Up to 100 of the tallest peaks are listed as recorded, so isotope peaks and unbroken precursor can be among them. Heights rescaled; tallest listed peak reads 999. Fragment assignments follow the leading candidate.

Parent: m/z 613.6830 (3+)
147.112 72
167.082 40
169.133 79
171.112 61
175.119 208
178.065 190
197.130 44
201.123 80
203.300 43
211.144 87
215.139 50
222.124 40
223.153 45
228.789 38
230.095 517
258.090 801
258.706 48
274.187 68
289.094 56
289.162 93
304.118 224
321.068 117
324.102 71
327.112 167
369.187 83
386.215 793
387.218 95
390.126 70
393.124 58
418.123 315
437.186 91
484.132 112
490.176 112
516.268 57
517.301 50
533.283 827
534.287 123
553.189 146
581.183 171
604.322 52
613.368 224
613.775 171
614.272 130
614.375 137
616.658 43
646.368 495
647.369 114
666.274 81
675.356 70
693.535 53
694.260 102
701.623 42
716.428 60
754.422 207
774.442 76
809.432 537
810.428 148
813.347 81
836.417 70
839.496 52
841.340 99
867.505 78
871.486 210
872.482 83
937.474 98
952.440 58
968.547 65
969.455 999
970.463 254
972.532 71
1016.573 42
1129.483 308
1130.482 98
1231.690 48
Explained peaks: y1 = 147.112 | y5 = 517.301 | y6 = 604.322 | y7 = 675.356 | y8 = 774.442 | y9 = 871.486 | y10 = 972.532 | b8 = 754.422 | b9 = 867.505 | b10 = 968.547 | y9 isotope = 872.482
Peptide call: RGLASPTAITPVASPVSSK (prob. 90%)
Mods: none | Elemental formula: C80H139N23O26 | Theoretical neutral mass: 1838.0262 Da | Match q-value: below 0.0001 | Source protein: Supervillin (SVIL, O46385) | Position in protein: 1201-1219 | Precursor neutral mass: 1838.027 Da

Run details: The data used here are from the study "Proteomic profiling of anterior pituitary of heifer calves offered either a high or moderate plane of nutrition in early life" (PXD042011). The sample originates from Bos taurus. Frozen pituitary tissue was bead-homogenised and the protein extracted, then digested with the PreOmics iST kit. Label-free LC-MS/MS used an M-Class UPLC coupled to a Q Exactive HF-X in random order. Proteins were quantified with MaxQuant. The sample: material: anterior pituitary; time: 21 weeks of age. Cleavage enzyme: trypsin. Fragmentation was done with HCD.